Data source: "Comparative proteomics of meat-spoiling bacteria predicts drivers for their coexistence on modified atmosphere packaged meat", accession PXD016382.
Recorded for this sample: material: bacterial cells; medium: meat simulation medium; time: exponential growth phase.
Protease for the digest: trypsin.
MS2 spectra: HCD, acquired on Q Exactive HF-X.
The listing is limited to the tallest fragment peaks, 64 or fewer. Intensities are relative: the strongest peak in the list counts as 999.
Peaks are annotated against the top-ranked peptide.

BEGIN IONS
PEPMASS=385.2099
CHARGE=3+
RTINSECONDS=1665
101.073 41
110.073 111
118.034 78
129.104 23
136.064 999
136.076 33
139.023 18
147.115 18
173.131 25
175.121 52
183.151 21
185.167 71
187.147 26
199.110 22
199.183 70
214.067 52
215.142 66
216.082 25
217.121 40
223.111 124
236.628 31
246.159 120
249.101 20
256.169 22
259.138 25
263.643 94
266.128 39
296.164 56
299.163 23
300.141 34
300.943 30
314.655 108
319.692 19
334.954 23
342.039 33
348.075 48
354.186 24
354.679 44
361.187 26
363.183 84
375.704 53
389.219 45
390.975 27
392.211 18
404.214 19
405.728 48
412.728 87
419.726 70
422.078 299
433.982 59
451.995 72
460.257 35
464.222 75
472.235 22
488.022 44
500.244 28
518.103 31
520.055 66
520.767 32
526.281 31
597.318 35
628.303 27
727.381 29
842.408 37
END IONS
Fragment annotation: 101.073 immonium Q | 110.073 immonium H | 175.121 y1 | 199.183 a2 | 246.159 y2 | 299.163 y5^2 | 354.186 y6-H2O^2 | 354.679 y6-NH3^2 | 361.187 y3 | 460.257 y4 | 464.222 y8^2 | 520.767 y9^2 | 597.318 y5
Possible peptides:
1) ILSDQHVDAR [very high, 99%]
Modifications: none
Elemental formula: C48H80N16O17
Monoisotopic mass: 1152.5887 Da
Precursor error: +16.6 ppm
Bond coverage: 7 of 9
Order not fixed by the main ion series: S3-Q5